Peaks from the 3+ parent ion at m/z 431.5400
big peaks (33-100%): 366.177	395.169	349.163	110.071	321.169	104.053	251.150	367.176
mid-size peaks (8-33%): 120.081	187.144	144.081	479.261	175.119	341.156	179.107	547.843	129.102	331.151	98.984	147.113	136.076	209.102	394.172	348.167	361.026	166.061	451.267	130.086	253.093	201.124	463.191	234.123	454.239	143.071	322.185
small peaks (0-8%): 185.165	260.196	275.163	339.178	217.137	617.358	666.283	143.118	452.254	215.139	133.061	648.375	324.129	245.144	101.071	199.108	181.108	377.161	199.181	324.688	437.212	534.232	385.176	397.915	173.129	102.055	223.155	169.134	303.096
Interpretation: LHDIMNDIHAN (99%)
Modified residues: none | Monoisotopic mass: 1291.5979 Da | Error: +0.2 ppm | Explained intensity: 38% | Cleavages seen: 6 of 10 | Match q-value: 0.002 | Order not fixed by the main ion series: L1-H2, M5-D7, H9-A10
Ions assigned:
104.05 immonium M
110.07 immonium H
133.06 y1
223.16 a2
251.15 b2
322.19 internal IHA
324.13 y3-NH3
341.16 y3
348.17 b3-H2O
366.18 b3
367.18 b3 iso1
437.21 y4-NH3
451.27 a4
454.24 y4
479.26 b4
666.28 y6-NH3

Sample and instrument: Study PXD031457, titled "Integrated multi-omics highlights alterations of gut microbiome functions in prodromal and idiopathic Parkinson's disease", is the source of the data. Sample conditions: organism: human gut metagenome; material: feces. Proteins were digested with trypsin. Instrument: Q Exactive HF.